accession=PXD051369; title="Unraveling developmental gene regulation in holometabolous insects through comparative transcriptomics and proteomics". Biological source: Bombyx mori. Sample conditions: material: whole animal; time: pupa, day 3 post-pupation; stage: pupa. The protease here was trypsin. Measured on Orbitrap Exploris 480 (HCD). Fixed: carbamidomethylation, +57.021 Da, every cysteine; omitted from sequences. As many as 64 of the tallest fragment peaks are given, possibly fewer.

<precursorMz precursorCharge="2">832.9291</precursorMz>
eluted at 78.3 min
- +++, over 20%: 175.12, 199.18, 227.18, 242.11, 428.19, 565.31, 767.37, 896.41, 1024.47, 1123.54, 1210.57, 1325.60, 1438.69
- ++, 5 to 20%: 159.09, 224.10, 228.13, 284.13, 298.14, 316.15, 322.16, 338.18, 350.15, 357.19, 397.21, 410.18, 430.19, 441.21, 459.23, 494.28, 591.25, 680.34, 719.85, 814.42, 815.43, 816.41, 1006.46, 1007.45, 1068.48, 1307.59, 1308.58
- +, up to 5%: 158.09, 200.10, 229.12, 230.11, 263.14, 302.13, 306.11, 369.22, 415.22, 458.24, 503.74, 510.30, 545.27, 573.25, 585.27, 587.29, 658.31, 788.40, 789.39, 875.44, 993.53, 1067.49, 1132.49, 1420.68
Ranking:
1. LLIN[+0.9840]SVQESDAGVYR	99%
Modified residues: deamidation on N4 | Theoretical neutral mass: 1663.8417 Da | Share of listed intensity explained: 74% | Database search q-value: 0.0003 | Measured neutral mass: 1663.844 Da | Residues whose order the peaks leave open: G12-V13
Interpreted peaks: 158.09 [y1-NH3], 175.12 [y1], 199.18 [a2], 227.18 [b2], 228.13 [internal VQ], 229.12 [internal IN[+0.9840]], 263.14 [internal VY], 284.13 [internal N[+0.9840]SV-H2O], 298.14 [internal IN[+0.9840]S-H2O], 302.13 [internal N[+0.9840]SV], 316.15 [internal IN[+0.9840]S], 338.18 [y2], 415.22 [internal IN[+0.9840]SV], 430.19 [internal N[+0.9840]SVQ], 494.28 [y4], 503.74 [y9-H2O^2+], 565.31 [y5], 680.34 [y6], 719.85 [y13^2+], 767.37 [y7], 896.41 [y8], 1006.46 [y9-H2O], 1007.45 [y9-NH3], 1024.47 [y9], 1123.54 [y10], 1210.57 [y11], 1307.59 [y12-H2O], 1308.58 [y12-NH3], 1325.60 [y12], 1420.68 [y13-H2O], 1438.69 [y13]